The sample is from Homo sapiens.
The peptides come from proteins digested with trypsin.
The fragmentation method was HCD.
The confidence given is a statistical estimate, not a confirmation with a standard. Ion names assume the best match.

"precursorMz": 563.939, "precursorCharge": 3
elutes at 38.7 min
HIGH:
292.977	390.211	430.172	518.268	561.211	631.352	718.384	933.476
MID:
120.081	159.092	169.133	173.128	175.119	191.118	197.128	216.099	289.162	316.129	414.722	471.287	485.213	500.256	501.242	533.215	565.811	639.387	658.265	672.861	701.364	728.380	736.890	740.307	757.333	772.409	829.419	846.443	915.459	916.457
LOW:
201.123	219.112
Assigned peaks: Imm-W = 159.09, int. PV-CO = 169.13, int. SL-CO = 173.13, y1 = 175.12, int. PV = 197.13, int. SL = 201.12, int. SQ = 216.10, y2 = 289.16, b2 = 316.13, y3 = 390.21, y7-H2O²⁺ = 414.72, b3 = 430.17, y4-H2O = 500.26, y4-NH3 = 501.24, y4 = 518.27, a4 = 533.22, b4 = 561.21, y5 = 631.35, b5 = 658.27, y6-NH3 = 701.36, y6 = 718.38, b6-NH3 = 740.31, b6 = 757.33, y7-NH3 = 829.42, y7 = 846.44, y8-H2O = 915.46, y8 = 933.48
First choice: WENMPVSQSLQTNR [0.99]
Monoisotopic mass: 1688.7941 Da; Share of listed intensity explained: 73%; Cleavages seen: 12 of 13; Protein match: Vacuolar protein-sorting-associated protein 36 (VPS36, Q86VN1); Protein positions: 131-144; Order taken from the database: W1-E2